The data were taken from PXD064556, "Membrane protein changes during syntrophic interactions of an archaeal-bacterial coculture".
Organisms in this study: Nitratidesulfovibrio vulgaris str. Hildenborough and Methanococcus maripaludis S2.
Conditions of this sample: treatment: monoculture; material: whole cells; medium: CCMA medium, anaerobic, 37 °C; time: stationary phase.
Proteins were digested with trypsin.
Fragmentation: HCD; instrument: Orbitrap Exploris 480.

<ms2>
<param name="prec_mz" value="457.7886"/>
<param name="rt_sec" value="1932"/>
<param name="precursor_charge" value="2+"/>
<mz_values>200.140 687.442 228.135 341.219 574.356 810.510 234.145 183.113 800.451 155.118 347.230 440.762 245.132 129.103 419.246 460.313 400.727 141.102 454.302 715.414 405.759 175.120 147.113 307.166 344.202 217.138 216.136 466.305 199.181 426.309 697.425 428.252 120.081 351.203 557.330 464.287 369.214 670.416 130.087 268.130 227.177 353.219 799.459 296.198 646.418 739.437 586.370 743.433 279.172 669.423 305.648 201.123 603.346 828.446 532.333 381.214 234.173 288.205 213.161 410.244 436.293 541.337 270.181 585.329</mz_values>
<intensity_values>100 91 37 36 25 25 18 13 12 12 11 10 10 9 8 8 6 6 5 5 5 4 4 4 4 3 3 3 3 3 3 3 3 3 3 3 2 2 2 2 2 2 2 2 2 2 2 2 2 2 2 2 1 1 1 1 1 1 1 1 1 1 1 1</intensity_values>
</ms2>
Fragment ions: 147.113: y1 +K | 234.145: y2 +S | 347.230: y3 +I | 460.313: y4 +L | 574.356: y5 +N | 687.442: y6 +L | 228.135: b2 +NI | 341.219: b3 +L | 129.103: y1-H2O | 130.087: y1-NH3 | 216.136: y2-H2O | 557.330: y5-NH3 | 279.172: y5-NH3++ | 670.416: y6-NH3 | 200.140: a2 | 183.113: int. IS-H2O | 199.181: int. IL-CO | 201.123: int. IS | 227.177: int. IL | 428.252: int. NLIS | 454.302: int. ILNL
Call: NILNLISK
Confidence: 99%
Molecular formula: C41H75N11O12; Theoretical neutral mass: 913.5597 Da; Intensity explained: 69%; Cleavages seen: 6 of 7; Precursor neutral mass: 913.563 Da